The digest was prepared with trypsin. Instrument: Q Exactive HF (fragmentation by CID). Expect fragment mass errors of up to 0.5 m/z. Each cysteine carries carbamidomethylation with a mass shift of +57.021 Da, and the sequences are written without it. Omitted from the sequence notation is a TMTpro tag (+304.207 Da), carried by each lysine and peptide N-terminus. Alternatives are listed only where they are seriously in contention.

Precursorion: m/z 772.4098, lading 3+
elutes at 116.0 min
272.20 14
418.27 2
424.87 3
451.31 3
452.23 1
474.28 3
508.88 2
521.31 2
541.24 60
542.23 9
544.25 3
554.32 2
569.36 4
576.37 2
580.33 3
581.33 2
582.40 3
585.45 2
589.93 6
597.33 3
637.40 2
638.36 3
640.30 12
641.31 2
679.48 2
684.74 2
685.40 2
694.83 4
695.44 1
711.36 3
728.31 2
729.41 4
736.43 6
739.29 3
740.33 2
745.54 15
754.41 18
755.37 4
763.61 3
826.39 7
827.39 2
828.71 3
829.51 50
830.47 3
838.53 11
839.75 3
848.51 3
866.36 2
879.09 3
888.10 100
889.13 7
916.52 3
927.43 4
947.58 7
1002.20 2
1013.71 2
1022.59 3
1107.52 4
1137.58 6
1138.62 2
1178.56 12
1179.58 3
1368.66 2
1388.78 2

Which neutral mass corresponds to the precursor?
2314.208 Da, calculated as (m/z − 1.00728) × 3.

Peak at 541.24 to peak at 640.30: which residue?
Observed 99.06, residue mass 99.07, matched to valine (V).

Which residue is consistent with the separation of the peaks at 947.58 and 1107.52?
The residue matching the gap of 159.94 is cysteine (C) with carbamidomethylation, residue mass 160.03.

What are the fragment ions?
y2 272.20, y5 541.24, y6 640.30, y7 826.39, y8 927.43, y10 1137.58, y10(2+) 569.36, y12 1368.66, b1 418.27, b3 576.37, b6 848.51, b7 947.58, b8 1107.52, b9 1178.56, b9(2+) 589.93, b10(2+) 638.36, b11 1388.78, b11(2+) 694.83, b12(2+) 745.54, b13(2+) 838.53, b14(2+) 888.10, b12-H2O(2+) 736.43, b13-H2O(2+) 829.51, b14-H2O(2+) 879.09, y5+i 542.23, y6+i 641.31, y7+i 827.39, y10+i 1138.62, b9+i 1179.58

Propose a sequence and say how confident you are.
ISASNAVCAPLTWVPGDPR
Conf.: confident
Alternative assignments: none

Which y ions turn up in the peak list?
y2, y5, y6, y7, y8, y10 and y12.